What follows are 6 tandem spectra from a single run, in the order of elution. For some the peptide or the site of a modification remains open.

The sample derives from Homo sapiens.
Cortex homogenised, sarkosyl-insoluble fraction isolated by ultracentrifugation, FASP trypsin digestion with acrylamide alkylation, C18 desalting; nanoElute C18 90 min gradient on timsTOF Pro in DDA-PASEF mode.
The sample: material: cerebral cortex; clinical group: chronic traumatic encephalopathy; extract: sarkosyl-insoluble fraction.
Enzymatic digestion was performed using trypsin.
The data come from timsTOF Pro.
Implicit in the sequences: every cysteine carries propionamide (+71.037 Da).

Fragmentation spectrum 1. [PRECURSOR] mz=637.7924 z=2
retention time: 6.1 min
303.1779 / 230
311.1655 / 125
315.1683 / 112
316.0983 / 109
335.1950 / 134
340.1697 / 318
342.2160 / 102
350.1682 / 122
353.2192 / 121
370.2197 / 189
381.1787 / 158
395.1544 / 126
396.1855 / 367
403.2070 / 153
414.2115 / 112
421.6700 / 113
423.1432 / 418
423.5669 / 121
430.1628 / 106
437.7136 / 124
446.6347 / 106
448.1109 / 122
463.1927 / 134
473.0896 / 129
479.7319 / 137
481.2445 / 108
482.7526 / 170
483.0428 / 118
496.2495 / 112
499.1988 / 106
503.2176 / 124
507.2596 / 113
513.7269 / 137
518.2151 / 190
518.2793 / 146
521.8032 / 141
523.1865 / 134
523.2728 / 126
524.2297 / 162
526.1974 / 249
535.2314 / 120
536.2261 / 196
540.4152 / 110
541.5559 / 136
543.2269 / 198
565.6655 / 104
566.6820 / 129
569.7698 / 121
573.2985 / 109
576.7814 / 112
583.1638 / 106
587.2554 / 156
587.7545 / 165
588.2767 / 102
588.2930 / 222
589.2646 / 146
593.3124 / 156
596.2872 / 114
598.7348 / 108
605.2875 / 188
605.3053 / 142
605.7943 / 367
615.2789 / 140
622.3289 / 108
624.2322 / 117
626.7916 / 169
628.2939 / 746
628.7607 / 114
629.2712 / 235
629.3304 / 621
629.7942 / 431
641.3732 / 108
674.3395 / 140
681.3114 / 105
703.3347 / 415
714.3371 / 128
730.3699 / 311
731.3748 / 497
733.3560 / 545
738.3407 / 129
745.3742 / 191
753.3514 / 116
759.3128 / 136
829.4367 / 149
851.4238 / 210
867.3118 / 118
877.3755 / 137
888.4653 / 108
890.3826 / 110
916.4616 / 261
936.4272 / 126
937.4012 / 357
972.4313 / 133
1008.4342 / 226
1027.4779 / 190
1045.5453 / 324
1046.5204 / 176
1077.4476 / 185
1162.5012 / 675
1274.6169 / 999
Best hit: unknown

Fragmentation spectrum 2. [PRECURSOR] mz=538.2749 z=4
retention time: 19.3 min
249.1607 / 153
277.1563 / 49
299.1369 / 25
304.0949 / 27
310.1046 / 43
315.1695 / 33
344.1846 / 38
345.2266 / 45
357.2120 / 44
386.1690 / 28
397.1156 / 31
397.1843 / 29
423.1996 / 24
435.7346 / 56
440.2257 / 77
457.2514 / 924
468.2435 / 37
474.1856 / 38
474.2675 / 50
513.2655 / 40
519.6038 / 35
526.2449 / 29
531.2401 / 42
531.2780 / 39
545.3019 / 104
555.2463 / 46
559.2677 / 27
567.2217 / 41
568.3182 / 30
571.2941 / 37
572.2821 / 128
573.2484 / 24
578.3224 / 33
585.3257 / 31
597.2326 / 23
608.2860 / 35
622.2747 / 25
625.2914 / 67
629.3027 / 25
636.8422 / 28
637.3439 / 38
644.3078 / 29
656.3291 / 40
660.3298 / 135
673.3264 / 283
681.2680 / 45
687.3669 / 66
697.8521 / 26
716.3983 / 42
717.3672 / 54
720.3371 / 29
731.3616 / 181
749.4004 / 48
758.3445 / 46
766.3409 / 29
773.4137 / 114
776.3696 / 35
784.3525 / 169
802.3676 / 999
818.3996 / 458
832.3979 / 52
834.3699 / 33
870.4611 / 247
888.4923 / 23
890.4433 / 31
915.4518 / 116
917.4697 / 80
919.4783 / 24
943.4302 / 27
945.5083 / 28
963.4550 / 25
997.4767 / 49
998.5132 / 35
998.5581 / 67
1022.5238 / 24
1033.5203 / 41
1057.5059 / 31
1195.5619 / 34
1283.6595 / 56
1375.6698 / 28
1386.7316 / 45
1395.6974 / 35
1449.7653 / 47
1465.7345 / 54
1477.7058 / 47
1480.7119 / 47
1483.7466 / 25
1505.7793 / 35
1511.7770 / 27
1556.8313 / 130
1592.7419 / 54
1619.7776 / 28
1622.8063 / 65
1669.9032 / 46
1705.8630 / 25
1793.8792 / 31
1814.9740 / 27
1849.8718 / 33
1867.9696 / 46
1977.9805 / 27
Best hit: no reliable match

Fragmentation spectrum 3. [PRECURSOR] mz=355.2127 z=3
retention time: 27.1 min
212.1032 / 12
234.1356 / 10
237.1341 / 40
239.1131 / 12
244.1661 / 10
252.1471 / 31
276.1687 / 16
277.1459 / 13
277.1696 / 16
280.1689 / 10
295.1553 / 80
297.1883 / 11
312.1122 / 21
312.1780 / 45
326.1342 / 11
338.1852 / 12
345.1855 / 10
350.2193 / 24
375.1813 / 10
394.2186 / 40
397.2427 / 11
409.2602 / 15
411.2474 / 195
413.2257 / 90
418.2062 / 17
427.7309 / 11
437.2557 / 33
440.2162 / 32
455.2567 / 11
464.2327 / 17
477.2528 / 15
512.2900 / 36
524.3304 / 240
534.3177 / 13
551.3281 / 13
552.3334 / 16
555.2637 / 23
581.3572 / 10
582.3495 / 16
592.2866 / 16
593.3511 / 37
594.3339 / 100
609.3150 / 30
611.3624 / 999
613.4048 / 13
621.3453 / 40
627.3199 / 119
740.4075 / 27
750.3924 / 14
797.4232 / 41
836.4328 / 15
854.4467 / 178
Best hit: no reliable match

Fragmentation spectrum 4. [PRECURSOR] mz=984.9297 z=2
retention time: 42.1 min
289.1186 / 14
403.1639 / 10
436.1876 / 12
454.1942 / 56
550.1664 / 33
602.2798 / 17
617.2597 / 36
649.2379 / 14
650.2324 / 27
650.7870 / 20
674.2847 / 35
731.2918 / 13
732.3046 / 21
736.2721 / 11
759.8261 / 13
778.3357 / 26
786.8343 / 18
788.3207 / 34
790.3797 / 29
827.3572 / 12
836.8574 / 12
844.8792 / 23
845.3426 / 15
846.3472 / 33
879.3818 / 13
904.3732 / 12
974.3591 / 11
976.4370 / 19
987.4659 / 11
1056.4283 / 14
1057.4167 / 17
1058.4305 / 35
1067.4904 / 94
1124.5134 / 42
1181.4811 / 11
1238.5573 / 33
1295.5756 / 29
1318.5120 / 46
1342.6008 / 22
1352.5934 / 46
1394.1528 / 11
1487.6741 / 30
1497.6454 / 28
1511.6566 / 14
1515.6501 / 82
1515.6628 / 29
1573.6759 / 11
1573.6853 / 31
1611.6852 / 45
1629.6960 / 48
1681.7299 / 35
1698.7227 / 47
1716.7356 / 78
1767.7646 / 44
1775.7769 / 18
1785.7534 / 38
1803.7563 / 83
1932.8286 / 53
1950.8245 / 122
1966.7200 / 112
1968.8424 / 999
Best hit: no peptide assigned

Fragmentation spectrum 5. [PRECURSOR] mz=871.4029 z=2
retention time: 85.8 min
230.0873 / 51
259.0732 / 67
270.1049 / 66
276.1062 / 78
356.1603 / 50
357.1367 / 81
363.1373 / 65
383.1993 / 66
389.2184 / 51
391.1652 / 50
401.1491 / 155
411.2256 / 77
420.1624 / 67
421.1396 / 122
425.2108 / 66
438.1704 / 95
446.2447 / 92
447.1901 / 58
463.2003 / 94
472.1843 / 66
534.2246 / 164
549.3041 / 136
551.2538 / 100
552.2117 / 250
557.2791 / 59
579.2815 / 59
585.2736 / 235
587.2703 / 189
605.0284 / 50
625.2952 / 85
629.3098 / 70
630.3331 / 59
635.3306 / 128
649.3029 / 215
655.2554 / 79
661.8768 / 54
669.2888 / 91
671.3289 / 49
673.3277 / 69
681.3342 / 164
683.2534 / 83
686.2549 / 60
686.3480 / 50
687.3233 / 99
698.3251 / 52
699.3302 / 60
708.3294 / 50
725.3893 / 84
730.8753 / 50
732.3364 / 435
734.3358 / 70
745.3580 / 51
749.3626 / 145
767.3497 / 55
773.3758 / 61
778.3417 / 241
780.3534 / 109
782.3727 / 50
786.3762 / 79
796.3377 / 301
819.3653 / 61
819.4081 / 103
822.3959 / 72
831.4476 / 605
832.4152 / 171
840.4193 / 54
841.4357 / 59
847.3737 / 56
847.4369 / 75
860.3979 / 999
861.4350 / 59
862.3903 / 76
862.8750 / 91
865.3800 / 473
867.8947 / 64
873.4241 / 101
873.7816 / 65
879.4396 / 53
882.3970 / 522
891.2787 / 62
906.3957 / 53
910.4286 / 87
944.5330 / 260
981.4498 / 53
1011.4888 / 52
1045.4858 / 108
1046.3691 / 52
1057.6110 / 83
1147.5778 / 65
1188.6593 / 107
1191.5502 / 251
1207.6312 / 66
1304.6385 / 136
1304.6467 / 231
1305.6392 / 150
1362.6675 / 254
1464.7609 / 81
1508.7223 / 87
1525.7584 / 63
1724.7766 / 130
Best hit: unknown

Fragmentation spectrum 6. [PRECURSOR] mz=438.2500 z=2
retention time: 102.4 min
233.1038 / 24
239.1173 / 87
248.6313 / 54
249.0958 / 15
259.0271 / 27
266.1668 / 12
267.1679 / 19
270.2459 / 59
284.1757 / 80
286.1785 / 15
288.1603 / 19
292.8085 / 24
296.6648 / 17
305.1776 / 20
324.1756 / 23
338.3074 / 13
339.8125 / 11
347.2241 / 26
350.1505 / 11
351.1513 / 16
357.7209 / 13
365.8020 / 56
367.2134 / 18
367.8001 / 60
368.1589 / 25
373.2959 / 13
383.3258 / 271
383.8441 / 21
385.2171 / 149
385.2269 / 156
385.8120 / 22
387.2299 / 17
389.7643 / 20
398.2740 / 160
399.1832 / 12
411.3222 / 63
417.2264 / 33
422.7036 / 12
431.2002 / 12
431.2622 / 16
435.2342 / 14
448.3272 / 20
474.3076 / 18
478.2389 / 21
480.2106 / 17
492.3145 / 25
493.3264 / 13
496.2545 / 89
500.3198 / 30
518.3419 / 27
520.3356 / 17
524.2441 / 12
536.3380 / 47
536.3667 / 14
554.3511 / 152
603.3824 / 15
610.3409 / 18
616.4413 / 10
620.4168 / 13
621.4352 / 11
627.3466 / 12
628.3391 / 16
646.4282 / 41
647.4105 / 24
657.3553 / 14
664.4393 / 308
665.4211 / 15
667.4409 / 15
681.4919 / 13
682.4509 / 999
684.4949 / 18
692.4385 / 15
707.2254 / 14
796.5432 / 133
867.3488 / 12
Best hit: no peptide assigned